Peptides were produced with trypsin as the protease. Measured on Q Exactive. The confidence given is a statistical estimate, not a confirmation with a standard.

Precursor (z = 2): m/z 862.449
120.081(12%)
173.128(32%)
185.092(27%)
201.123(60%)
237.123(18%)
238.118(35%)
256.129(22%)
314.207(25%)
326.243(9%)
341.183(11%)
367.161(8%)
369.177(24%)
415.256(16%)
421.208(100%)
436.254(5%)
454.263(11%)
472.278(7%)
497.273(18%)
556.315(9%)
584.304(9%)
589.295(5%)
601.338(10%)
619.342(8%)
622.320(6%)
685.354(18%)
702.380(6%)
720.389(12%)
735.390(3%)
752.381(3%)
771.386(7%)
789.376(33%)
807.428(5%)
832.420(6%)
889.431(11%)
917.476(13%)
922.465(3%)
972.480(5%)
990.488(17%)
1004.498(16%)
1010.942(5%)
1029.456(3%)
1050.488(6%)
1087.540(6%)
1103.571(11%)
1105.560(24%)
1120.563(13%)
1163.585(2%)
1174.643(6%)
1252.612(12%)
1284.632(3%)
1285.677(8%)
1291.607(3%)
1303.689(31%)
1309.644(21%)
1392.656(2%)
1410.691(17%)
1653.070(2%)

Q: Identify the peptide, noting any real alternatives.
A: SLLTGFTSKPAAEPSAF 99%

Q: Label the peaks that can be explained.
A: 421.208 is y4, 201.123 is b2, 238.118 is int PSA-H2O, 789.376 is y8, 173.128 is a2, 1303.689 is b13, 185.092 is int PS, 314.207 is b3, 1105.560 is y11, 369.177 is int PAAE, 256.129 is int PSA, 1309.644 is y13, 237.123 is y2, 1410.691 is y14, 1004.498 is y10, 415.256 is b4, 917.476 is y9, 1252.612 is y12, 120.081 is imm F, 720.389 is b7, 454.263 is b5-H2O, 601.338 is b6-H2O, 619.342 is b6, 1285.677 is b13-H2O, 472.278 is b5, 771.386 is b16-NH3^2, 1174.643 is b12, 702.380 is b7-H2O, 1087.540 is y11-H2O, 807.428 is b8, 735.390 is b15-H2O^2, 1392.656 is y14-H2O

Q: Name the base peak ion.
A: m/z 421.208 is due to y4, that is, the last 4 residues (PSAF), charge 1+.

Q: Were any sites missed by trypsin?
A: It has none.

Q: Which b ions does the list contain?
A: b2, b3, b4, b5, b6, b7, b8, b12 and b13.